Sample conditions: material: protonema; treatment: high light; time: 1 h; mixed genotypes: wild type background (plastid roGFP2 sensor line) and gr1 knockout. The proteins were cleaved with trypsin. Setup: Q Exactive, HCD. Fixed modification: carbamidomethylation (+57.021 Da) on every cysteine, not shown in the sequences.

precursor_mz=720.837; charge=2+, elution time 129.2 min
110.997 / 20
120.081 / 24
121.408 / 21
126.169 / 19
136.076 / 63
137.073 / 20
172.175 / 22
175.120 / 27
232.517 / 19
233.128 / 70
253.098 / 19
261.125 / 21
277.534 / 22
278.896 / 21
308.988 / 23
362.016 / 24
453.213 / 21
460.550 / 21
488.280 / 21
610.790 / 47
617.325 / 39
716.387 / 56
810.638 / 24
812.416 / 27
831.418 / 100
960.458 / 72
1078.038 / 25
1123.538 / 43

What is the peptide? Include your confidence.
YGPYEDVEALER 0.99

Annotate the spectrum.
136.076 [imm Y] | 175.120 [y1] | 233.128 [internal-PY-CO] | 261.125 [internal-PY] | 488.280 [y4] | 610.790 [y10²⁺] | 617.325 [y5] | 716.387 [y6] | 831.418 [y7] | 960.458 [y8] | 1123.538 [y9]

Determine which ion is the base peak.
The ion observed at m/z 831.418 is y7. It represents the last 7 residues (DVEALER), charge 1+.

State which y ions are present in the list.
y1, y4, y5, y6, y7, y8, y9 and y10.

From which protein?
Dolichyl-diphosphooligosaccharide--protein glycosyltransferase subunit 1 (LOC112273312, A0A2K1IVF1), residues 196 to 207.